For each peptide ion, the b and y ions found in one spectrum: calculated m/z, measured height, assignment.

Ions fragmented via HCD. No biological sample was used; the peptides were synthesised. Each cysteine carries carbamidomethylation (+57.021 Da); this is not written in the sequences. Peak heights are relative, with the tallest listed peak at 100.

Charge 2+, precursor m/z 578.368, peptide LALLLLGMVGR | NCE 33
* [175.12,16%] y1
* [185.13,46%] b2
* [298.21,66%] b3
* [411.30,47%] b4
* [462.25,10%] y4
* [519.27,88%] y5
* [632.35,100%] y6
* [745.44,84%] y7
* [858.52,56%] y8
* [971.61,17%] y9

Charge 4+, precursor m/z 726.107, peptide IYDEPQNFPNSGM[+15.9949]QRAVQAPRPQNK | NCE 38
* [147.11,6%] y1
* [261.16,6%] y2
* [277.15,34%] b2
* [392.18,65%] b3
* [486.27,13%] y4
* [521.22,13%] b4
* [632.33,37%] y17+++
* [632.87,5%] y11++
* [681.35,5%] y18+++
* [696.89,4%] y12++
* [739.42,17%] y6
* [762.05,8%] y20+++
* [794.40,11%] y21+++
* [798.92,8%] y14++
* [810.46,33%] y7
* [842.44,16%] y15++
* [899.46,32%] y16++
* [938.52,11%] y8
* [947.99,100%] y17++
* [1021.52,22%] y18++
* [1037.59,6%] y9
* [1078.54,26%] y19++
* [1108.62,4%] y10
* [1142.57,6%] y20++

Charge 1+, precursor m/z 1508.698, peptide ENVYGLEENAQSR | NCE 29
* [175.12,32%] y1
* [262.15,11%] y2
* [343.16,5%] b3
* [390.21,10%] y3
* [461.25,22%] y4
* [506.22,6%] b4
* [575.29,100%] y5
* [676.33,11%] b6
* [704.33,79%] y6
* [805.37,14%] b7
* [833.37,9%] y7
* [934.42,9%] b8
* [1003.48,15%] y9
* [1119.50,21%] b10
* [1166.54,10%] y10
* [1265.61,9%] y11
* [1334.59,9%] b12
* [1379.66,71%] y12

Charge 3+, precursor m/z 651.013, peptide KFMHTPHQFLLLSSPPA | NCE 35
* [187.11,71%] y2
* [276.17,1%] b2
* [284.16,100%] y3
* [371.19,4%] y4
* [407.21,3%] b3
* [440.22,3%] b7++
* [504.25,18%] b8++
* [544.27,4%] b4
* [577.78,35%] b9++
* [634.32,55%] b10++
* [645.32,6%] b5
* [690.87,31%] b11++
* [747.41,8%] b12++
* [790.92,2%] b13++
* [834.44,2%] b14++
* [879.43,4%] b7
* [1007.49,3%] b8
* [1267.64,2%] b10
* [1380.72,1%] b11

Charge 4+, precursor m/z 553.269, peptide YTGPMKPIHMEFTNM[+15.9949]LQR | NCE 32
* [175.12,59%] y1
* [265.12,40%] b2
* [282.15,6%] y4++
* [303.18,90%] y2
* [416.26,100%] y3
* [478.23,7%] b12+++
* [513.27,16%] b9++
* [563.30,22%] y4
* [578.79,6%] b10++
* [593.27,6%] y9++
* [630.31,28%] y15+++
* [643.31,45%] b11++
* [649.32,12%] y16+++
* [677.34,25%] y5
* [678.33,21%] b6
* [679.32,8%] b17+++
* [716.84,58%] b12++
* [718.34,10%] y11++
* [767.37,23%] b13++
* [824.39,23%] b14++
* [897.90,7%] b15++
* [973.48,13%] y16++
* [1025.52,12%] b9
* [1156.56,7%] b10

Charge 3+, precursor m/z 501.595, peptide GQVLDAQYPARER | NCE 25
* [175.12,2%] y1
* [186.09,34%] b2
* [285.16,10%] b3
* [314.68,1%] y5++
* [396.21,1%] y6++
* [398.24,1%] b4
* [460.24,2%] y7++
* [495.76,19%] y8++
* [513.27,1%] b5
* [553.27,38%] y9++
* [609.81,84%] y10++
* [628.35,1%] y5
* [659.35,100%] y11++
* [875.43,1%] b8

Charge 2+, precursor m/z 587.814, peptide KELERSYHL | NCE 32
* [132.10,2%] y1
* [258.14,5%] b2
* [269.16,34%] y2
* [459.25,4%] y7++
* [522.27,100%] b8++
* [523.77,7%] y8++
* [656.37,5%] b5
* [675.36,9%] y5
* [743.40,5%] b6
* [804.40,23%] y6
* [906.47,35%] b7
* [917.48,60%] y7
* [1043.53,7%] b8
* [1046.53,60%] y8

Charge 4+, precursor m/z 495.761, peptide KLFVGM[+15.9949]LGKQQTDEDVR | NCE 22
* [175.12,6%] y1
* [195.11,1%] y3++
* [242.19,4%] b2
* [259.63,3%] y4++
* [273.18,4%] b5++
* [274.19,19%] y2
* [317.15,6%] y5++
* [346.69,49%] b6++
* [367.67,5%] y6++
* [389.21,23%] y3
* [403.24,7%] b7++
* [416.24,5%] b11+++
* [430.22,8%] y11+++
* [431.75,4%] b8++
* [449.92,11%] b12+++
* [479.23,17%] y12+++
* [488.26,3%] b13+++
* [488.32,16%] b4
* [498.24,9%] y13+++
* [518.26,50%] y4
* [531.26,5%] y14+++
* [531.28,5%] b14+++
* [545.34,56%] b5
* [559.82,7%] b10++
* [580.29,14%] y15+++
* [588.29,100%] y10++
* [617.98,2%] y16+++
* [623.85,35%] b11++
* [633.28,62%] y5
* [644.83,90%] y11++
* [674.38,8%] b12++
* [692.38,45%] b6
* [718.35,5%] y12++
* [731.89,12%] b13++
* [734.33,16%] y6
* [746.86,5%] y13++
* [796.41,2%] b14++
* [805.46,5%] b7
* [862.39,2%] y7
* [990.45,1%] y8

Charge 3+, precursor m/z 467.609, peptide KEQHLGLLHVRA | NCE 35
* [241.65,50%] y4++
* [246.16,28%] y2
* [258.14,12%] b2
* [262.13,11%] b4++
* [298.19,18%] y5++
* [345.22,48%] y3
* [347.19,25%] b6++
* [383.24,16%] y7++
* [386.20,17%] b3
* [403.73,25%] b7++
* [439.78,16%] y8++
* [482.28,100%] y4
* [523.26,40%] b4
* [572.34,34%] y10++
* [595.37,52%] y5
* [636.35,40%] b5
* [636.86,62%] y11++
* [693.37,13%] b6
* [708.45,17%] y6
* [765.47,76%] y7
* [806.45,15%] b7
* [878.56,21%] y8